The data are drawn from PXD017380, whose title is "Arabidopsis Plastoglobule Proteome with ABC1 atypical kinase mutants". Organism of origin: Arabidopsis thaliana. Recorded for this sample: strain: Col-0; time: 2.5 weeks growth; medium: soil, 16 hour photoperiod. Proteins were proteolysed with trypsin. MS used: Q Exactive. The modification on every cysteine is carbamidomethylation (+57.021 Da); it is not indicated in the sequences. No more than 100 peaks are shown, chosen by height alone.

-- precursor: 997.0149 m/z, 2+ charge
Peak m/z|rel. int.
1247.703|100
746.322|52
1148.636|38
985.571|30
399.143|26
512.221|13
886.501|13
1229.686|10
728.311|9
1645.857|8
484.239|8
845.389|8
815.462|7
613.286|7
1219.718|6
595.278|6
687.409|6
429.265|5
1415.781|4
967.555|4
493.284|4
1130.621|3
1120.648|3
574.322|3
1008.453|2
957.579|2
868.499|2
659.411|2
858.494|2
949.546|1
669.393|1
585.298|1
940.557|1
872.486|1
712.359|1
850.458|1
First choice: KGSITSIQAVYVPADDLTD 99%
Elemental formula: C87H141N21O32; Calculated monoisotopic mass: 1992.0052 Da; Precursor mass error: +5.1 ppm; Share of listed intensity explained: 80%; Cleavages seen: 9 of 18; Protein: ATP synthase subunit beta, chloroplastic (atpB, P19366); Protein positions: 318-336; Precursor neutral mass: 1992.015 Da; Residues the ladder does not order: K1-S6, P13-A14, L17-D19
Assignments:
493.284,b10^2
574.322,b6
613.286,PADDLT internal
659.411,a7
669.393,b7-H2O
687.409,b7
728.311,y7-H2O
746.322,y7
815.462,b8
845.389,y8
868.499,b9-H2O
886.501,b9
957.579,a10
967.555,b10-H2O
985.571,b10
1008.453,y9
1130.621,b11-H2O
1148.636,b11
1229.686,b12-H2O
1247.703,b12
1415.781,b14
1645.857,b16